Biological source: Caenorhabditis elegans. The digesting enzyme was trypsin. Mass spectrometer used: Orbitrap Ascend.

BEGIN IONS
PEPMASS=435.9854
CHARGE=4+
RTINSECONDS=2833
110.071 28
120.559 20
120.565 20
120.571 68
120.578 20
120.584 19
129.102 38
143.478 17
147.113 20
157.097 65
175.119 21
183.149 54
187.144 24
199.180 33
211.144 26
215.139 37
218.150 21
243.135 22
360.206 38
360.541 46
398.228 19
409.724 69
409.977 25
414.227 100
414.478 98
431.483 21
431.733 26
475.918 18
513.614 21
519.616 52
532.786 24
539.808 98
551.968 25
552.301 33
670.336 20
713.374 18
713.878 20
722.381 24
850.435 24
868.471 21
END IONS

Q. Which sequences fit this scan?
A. {"SPLEIHTIEDM(ox)IKAK": 0.99}

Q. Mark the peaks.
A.
- 147.113: y1
- 218.150: y2
- 850.435: y7
- 532.786: y9++
- 722.381: y12++
- 519.616: y13+++
- 551.968: y14+++
- 414.227: y14++++
- 129.102: y1-H2O
- 713.374: y12-H2O++
- 157.097: a2
- 431.483: precursor-H2O++++
- 431.733: precursor-NH3++++
- 110.071: immonium H
- 414.478: y14++++ isotope
- 552.301: y14+++ isotope
- 713.878: y12-H2O++ isotope